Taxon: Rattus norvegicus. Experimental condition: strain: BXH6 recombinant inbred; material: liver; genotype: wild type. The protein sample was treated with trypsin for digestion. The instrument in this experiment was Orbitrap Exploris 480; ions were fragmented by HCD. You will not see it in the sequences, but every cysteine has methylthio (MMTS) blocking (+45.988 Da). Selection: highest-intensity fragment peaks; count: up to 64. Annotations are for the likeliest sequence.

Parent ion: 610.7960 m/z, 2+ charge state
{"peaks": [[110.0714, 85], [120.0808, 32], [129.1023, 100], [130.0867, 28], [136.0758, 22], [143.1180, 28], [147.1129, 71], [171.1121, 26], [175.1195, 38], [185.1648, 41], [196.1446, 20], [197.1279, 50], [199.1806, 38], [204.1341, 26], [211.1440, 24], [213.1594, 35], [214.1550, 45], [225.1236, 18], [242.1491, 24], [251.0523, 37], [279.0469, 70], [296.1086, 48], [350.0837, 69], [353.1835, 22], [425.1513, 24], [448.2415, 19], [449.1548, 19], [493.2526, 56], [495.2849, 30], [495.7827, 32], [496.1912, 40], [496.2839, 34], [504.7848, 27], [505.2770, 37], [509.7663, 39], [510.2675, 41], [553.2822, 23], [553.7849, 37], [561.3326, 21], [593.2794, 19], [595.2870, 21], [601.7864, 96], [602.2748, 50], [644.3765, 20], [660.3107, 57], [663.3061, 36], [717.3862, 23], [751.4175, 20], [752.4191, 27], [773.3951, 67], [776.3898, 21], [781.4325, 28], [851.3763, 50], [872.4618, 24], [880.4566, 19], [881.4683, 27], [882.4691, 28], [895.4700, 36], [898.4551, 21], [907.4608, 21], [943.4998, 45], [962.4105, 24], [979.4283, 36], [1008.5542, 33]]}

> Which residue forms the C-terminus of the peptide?
K, that is, lysine.

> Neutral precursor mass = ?
First m/z − 1.00728, then × 2: 1219.577 Da.

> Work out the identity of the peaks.
y1-H2O 129.1023; precursor-H2O++ 601.7864; y1 147.1129; int. AEC 350.0837; precursor-NH3++ 602.2748; y7 851.3763; y2 296.1086; a2 214.1550; y4 496.1912; y8 979.4283; y1-NH3 130.0867; b2 242.1491; y8-NH3 962.4105; y3 425.1513; b3-NH3 353.1835; b5-NH3 595.2870; b8-H2O 907.4608; b2-NH3 225.1236

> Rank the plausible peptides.
QLQNQLAECK
Match probability: 99%

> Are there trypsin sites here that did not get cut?
It has none.